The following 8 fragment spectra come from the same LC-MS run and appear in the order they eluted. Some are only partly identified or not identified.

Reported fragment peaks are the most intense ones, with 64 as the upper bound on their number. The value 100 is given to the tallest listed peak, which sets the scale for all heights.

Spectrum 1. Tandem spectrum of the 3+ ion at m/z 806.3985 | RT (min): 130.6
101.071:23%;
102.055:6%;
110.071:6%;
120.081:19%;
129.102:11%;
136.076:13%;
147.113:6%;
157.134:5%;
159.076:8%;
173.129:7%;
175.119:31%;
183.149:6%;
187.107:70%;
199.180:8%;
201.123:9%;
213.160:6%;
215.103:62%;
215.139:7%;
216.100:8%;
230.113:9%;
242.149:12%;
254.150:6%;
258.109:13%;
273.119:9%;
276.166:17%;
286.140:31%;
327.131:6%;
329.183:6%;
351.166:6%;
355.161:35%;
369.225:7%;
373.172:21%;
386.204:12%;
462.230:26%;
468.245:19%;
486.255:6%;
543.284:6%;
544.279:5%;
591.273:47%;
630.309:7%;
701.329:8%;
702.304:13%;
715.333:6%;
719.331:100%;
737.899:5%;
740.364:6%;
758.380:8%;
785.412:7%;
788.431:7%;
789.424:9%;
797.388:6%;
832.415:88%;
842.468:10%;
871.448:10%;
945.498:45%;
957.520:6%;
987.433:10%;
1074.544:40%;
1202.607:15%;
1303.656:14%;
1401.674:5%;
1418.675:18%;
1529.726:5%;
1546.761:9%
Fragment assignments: y(1) = 175.119, y(2) = 276.166, y(3) = 462.230, y(4) = 591.273, y(5) = 719.331, y(6) = 832.415, y(7) = 945.498, y(8) = 1074.544, y(9) = 1202.607, y(10) = 1303.656, y(11) = 1418.675, b(2) = 215.103, b(3) = 286.140, b(4) = 373.172, b(5) = 486.255, b(7) = 630.309, b(9) = 871.448, y(5)-NH3 = 702.304, y(5)-H2O^2 = 351.166, b(4)-H2O = 355.161, b(5)-H2O = 468.245, b(8)-H2O = 740.364, a(2) = 187.107, internal-AS = 159.076, internal-SL-CO = 173.129, internal-SL = 201.123, internal-SQ = 216.100, internal-TQ = 230.113, internal-QL = 242.149, internal-QE = 258.109, internal-GSQ = 273.119, internal-SQL = 329.183, internal-LGSQ = 386.204, immonium Q = 101.071, immonium E = 102.055
Likeliest peptide: DVASLGSQLQDTQELLQEE[Carbamidomethyl]TR [90%]
Monoisotopic mass: 2416.1718 Da | Mass error: +0.8 ppm | Cleavages seen: 17 of 20 | Order not shown by the fragments: D1-V2, G6-S7, Q8-L9

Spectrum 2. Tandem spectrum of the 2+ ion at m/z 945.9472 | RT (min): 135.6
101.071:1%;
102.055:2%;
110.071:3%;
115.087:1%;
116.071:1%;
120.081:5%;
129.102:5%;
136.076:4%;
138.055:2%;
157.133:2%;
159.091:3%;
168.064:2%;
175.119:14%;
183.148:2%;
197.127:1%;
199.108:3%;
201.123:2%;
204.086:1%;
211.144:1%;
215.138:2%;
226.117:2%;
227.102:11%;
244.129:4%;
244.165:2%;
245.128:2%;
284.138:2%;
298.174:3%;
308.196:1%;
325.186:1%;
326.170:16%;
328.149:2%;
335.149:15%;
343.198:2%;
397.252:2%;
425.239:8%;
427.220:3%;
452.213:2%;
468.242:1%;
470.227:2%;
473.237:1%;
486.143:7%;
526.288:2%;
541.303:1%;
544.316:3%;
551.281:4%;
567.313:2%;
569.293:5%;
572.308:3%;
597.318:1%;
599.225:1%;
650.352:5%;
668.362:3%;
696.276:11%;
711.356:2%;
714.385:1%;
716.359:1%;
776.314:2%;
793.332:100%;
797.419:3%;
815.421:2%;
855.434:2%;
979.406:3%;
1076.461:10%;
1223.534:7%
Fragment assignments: y(1) = 175.119, y(2) = 335.149, y(3) = 486.143, y(4) = 599.225, y(5) = 696.276, y(6) = 793.332, y(7) = 979.406, y(8) = 1076.461, y(9) = 1223.534, b(3) = 244.129, b(5) = 470.227, b(6) = 569.293, b(7) = 668.362, b(8) = 815.421, y(6)-NH3 = 776.314, b(3)-H2O = 226.117, b(5)-H2O = 452.213, b(6)-H2O = 551.281, b(7)-H2O = 650.352, b(8)-H2O = 797.419, a(2) = 115.087, internal-PL-CO = 183.148, internal-TP = 199.108, internal-PL = 211.144, internal-PE = 227.102, internal-FP = 245.128, internal-PW = 284.138, internal-PPL = 308.196, internal-PEV = 326.170, internal-TPE = 328.149, internal-PEVV = 425.239, internal-TPEV = 427.220, internal-PEVVF = 572.308, immonium E = 102.055, immonium F = 120.081, immonium W = 159.091
Likeliest peptide: AATPEVVFPWPPLC[Trioxidation]C[Carbamidomethyl]R [90%]
Monoisotopic mass: 1889.8804 Da | Mass error: -0.3 ppm | Cleavages seen: 12 of 15 | Order not shown by the fragments: A1-T3, P4-E5

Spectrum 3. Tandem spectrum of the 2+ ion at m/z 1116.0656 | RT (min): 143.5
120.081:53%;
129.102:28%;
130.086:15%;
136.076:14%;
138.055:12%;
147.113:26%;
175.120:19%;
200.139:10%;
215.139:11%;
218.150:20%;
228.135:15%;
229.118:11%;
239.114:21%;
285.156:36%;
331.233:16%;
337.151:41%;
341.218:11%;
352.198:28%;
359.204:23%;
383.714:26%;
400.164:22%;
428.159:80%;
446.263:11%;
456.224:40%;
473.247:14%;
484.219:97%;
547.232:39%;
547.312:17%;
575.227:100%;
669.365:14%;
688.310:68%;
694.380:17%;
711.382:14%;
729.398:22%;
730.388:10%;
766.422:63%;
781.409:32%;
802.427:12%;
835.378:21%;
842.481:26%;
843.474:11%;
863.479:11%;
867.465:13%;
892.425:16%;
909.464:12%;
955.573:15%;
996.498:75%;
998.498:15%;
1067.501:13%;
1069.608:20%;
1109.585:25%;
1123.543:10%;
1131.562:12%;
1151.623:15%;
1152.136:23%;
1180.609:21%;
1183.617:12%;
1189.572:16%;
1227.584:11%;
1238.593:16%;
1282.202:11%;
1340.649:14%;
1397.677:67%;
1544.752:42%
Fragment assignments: y(1) = 175.120, b(3) = 285.156, b(7)-H2O = 766.422, immonium Y = 136.076
Likeliest peptide: GNLTLERVHRNQSGIYGC[Carbamidomethyl]R at M+1 [15%] or GAGVTLNVLEM[Carbamidomethyl]TADDLENALK [15%]

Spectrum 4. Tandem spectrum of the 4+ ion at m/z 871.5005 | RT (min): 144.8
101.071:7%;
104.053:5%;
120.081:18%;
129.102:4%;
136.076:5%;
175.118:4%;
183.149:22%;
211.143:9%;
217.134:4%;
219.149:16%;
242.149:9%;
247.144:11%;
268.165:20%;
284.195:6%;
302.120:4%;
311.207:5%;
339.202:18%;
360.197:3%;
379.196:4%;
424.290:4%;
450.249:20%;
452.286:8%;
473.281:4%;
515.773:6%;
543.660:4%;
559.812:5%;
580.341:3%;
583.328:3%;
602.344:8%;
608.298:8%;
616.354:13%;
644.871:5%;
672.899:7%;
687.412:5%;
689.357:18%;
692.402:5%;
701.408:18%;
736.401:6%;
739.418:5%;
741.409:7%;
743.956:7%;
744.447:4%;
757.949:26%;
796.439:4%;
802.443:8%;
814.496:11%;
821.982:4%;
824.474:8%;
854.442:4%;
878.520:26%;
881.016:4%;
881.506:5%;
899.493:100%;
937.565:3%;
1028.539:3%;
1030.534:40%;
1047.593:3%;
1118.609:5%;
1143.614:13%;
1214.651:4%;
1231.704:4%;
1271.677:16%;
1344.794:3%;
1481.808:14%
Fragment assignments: y(1) = 175.118, y(3) = 360.197, y(4) = 473.281, y(6) = 689.357, y(7) = 802.443, y(8) = 899.493, y(8)^2 = 450.249, y(9) = 1030.534, y(9)^2 = 515.773, y(10) = 1143.614, y(11) = 1214.651, y(12) = 1271.677, y(14) = 1481.808, y(14)^2 = 741.409, b(2) = 247.144, b(7) = 854.442, b(13)^2 = 739.418, b(15)^2 = 824.474, b(16)^2 = 881.016, b(17)^2 = 937.565, y(15)-H2O^2 = 796.439, a(2) = 219.149, internal-PL-CO = 183.149, internal-PL = 211.143, internal-IQ = 242.149, internal-PLG = 268.165, internal-IIG = 284.195, internal-IQP = 339.202, internal-LIQP = 452.286, internal-PLGAIM = 583.328, internal-PPNLE[Carbamidomethyl] = 608.298, internal-PPNLE[Carbamidomethyl]K = 736.401, immonium Q = 101.071, immonium M = 104.053, immonium F = 120.081
Likeliest peptide: VFPPNLE[Carbamidomethyl]KPTLAIIGLIQPLGAIMPISELQGR [55%] or VFPPNLEK[Carbamidomethyl]PTLAIIGLIQPLGAIMPISELQGR [5%] or [Carbamidomethyl]-VFPPNLEKPTLAIIGLIQPLGAIMPISELQGR [5%]

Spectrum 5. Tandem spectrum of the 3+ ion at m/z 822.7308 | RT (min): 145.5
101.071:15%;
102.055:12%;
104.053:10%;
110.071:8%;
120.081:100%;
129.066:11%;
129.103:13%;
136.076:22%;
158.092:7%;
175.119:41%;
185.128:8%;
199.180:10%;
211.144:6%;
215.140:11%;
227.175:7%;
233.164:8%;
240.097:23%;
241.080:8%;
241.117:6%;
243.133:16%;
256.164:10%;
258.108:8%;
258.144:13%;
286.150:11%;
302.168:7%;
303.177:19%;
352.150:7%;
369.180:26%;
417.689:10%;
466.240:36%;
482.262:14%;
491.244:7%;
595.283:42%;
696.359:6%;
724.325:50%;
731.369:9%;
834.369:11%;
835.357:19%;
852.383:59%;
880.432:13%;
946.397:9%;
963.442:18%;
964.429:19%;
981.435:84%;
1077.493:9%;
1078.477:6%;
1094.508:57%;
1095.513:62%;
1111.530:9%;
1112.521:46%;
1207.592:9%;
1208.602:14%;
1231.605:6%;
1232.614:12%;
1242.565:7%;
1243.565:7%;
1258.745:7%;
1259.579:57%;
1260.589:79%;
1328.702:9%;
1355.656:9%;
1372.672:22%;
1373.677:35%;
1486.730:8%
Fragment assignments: y(1) = 175.119, y(2) = 303.177, y(3) = 466.240, y(4) = 595.283, y(5) = 724.325, y(6) = 852.383, y(7) = 981.435, y(8) = 1094.508, y(9) = 1207.592, b(7) = 880.432, b(8)^2 = 491.244, b(9) = 1112.521, b(10) = 1259.579, b(11) = 1372.672, y(1)-NH3 = 158.092, y(2)-NH3 = 286.150, y(6)-H2O = 834.369, y(6)-NH3 = 835.357, y(6)-H2O^2 = 417.689, y(8)-NH3 = 1077.493, b(10)-NH3 = 1242.565, b(11)-NH3 = 1355.656, internal-IL-CO = 199.180, internal-LE-CO = 215.140, internal-IL = 227.175, internal-EQ-H2O = 240.097, internal-LE = 243.133, internal-EQ = 258.108, immonium Q = 101.071, immonium E = 102.055, immonium M = 104.053, immonium H = 110.071, immonium F = 120.081, immonium Y = 136.076, y(8) isotope = 1095.513, b(10)-NH3 isotope = 1243.565, b(10) isotope = 1260.589, b(11) isotope = 1373.677
Likeliest peptide: LQQLFN[Ammonia-loss]H[Oxidation]TMFILEQEEYQR [65%] or LQQLFN[Ammonia-loss]HTM[Oxidation]FILEQEEYQR [5%]

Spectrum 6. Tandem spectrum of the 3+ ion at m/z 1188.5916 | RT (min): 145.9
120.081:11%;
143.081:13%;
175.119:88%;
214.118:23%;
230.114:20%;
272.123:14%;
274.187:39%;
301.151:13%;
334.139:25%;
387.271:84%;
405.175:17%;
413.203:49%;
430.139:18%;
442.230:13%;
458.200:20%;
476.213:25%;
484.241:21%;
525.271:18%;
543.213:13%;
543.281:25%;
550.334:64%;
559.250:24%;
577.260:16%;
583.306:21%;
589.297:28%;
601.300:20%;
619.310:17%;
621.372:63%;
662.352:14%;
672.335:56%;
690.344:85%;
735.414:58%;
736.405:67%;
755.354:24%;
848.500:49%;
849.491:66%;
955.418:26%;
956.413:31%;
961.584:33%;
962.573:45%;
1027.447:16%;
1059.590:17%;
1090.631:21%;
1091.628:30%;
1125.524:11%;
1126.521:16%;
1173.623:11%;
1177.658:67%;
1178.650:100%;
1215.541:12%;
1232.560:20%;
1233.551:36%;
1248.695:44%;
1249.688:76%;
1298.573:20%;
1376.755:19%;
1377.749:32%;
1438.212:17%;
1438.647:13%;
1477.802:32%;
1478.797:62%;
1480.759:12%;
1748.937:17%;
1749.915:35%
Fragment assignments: y(1) = 175.119, y(2) = 274.187, y(3) = 387.271, y(4) = 550.334, y(5) = 621.372, y(6) = 735.414, y(7) = 848.500, y(8) = 961.584, y(9) = 1090.631, y(10) = 1177.658, y(11) = 1248.695, y(12) = 1377.749, y(13) = 1478.797, y(16) = 1749.915, b(2) = 143.081, b(3) = 214.118, b(5) = 476.213, b(6) = 589.297, b(7) = 690.344, b(12) = 1232.560, b(5)-H2O = 458.200, b(7)-H2O = 672.335, a(7) = 662.352, internal-VGD = 272.123, internal-AFD = 334.139, internal-AAFD = 405.175, internal-DLPS = 413.203, internal-PC[Carbamidomethyl]GD = 430.139, internal-PSLDA = 484.241, internal-PSLDAV = 583.306, immonium F = 120.081
Likeliest peptide: AAAFDLTPC[Carbamidomethyl]GDLPSLDAVGDVTQ[Deamidated]ASEILNAYLVR [35%] or AAAFDLTPC[Carbamidomethyl]GDLPSLDAVGDVTQASEILNAYLVR at M+1 [10%]

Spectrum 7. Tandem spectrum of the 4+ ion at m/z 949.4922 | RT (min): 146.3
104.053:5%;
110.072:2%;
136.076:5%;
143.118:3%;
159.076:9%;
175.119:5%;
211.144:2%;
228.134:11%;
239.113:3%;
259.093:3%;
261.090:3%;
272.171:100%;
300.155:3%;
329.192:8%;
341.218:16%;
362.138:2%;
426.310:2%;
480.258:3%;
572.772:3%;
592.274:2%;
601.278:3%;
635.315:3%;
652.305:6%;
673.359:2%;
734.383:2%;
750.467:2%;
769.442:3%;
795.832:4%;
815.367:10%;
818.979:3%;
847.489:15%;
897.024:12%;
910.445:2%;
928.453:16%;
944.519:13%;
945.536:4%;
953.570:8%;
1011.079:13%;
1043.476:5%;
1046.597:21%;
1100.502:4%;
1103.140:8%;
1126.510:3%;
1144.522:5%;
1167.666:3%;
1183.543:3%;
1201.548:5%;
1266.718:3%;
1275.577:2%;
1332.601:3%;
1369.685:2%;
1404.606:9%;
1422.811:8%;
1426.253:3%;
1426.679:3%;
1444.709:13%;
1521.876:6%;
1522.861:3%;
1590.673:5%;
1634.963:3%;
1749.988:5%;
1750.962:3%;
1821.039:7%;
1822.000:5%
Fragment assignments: y(1) = 175.119, y(2) = 272.171, y(5) = 635.315, y(6) = 734.383, y(8) = 944.519, y(13)^2 = 769.442, y(14)^2 = 818.979, y(15)^2 = 847.489, y(16)^2 = 897.024, y(17)^2 = 953.570, y(18)^2 = 1011.079, y(19)^2 = 1046.597, y(20)^2 = 1103.140, y(21)^2 = 1167.666, b(2) = 239.113, b(4) = 480.258, b(6) = 652.305, b(7) = 815.367, b(8) = 928.453, b(9) = 1100.502, b(10) = 1201.548, b(10)^2 = 601.278, b(13) = 1590.673, b(13)^2 = 795.832, b(24)^2 = 1369.685, y(11)-H2O = 1266.718, b(8)-H2O = 910.445, b(10)-H2O = 1183.543, b(10)-H2O^2 = 592.274, internal-LP = 211.144, internal-NI = 228.134, internal-EE = 259.093, internal-ME = 261.090, internal-IAD = 300.155, internal-NIL = 341.218, internal-TME = 362.138, internal-PLVFTD = 673.359, immonium M = 104.053, immonium H = 110.072, immonium Y = 136.076
Likeliest peptide: HTIQGDYID[Carbamidomethyl]TMEEIADLVGVRPNILPLVFTDPR [40%] or HTIQGDYIDTMEE[Carbamidomethyl]IADLVGVRPNILPLVFTDPR [20%] or HTIQGDYIDTME[Carbamidomethyl]EIADLVGVRPNILPLVFTDPR [15%]

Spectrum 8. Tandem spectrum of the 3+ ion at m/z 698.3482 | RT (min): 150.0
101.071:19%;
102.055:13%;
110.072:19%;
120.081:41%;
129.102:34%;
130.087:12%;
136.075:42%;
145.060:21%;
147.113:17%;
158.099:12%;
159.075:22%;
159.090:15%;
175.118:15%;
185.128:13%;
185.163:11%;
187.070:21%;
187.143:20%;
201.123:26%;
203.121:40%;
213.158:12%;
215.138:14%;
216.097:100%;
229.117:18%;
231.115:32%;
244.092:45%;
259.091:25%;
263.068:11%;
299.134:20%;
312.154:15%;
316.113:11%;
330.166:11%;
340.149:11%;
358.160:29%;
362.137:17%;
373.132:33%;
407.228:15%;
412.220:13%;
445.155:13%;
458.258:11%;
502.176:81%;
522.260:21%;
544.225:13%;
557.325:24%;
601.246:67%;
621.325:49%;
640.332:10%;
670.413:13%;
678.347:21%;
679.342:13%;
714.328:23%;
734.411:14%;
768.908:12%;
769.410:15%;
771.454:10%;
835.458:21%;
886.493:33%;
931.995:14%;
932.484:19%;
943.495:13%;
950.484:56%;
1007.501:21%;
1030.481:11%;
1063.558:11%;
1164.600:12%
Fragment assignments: y(1) = 147.113, y(3) = 407.228, y(4) = 522.260, y(5) = 621.325, y(6) = 734.411, y(7) = 835.458, y(8) = 950.484, y(9) = 1063.558, y(10) = 1164.600, b(2) = 244.092, b(3) = 373.132, b(4) = 502.176, b(5) = 601.246, b(6) = 714.328, b(9) = 1030.481, y(1)-H2O = 129.102, y(1)-NH3 = 130.087, y(4)-CH4SO = 458.258, y(5)-CH4SO = 557.325, y(6)-CH4SO = 670.413, y(8)-H2O = 932.484, a(1) = 145.060, a(2) = 216.097, internal-VI-CO = 185.163, internal-TI-CO = 187.143, internal-IS = 201.123, internal-VI = 213.158, internal-TI = 215.138, internal-EV = 229.117, internal-EE = 259.091, internal-DM[Oxidation] = 263.068, internal-TID-H2O = 312.154, internal-TID = 330.166, internal-EEV-H2O = 340.149, internal-EEV = 358.160, internal-VDM[Oxidation] = 362.137, immonium Q = 101.071, immonium E = 102.055
Likeliest peptide: [Carbamidomethyl]-DAEEVISQTIDTIVDM[Oxidation]IK [55%] or D[Carbamidomethyl]AEEVISQTIDTIVDM[Oxidation]IK [10%] or DAEE[Carbamidomethyl]VISQTIDTIVDM[Oxidation]IK [5%]

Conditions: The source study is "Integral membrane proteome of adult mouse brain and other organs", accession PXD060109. The sample was sourced from Mus musculus. Recorded for this sample: genotype: wild type; material: bladder; extract: integral membrane fraction (carbonate-extracted); time: adult. Digest: trypsin.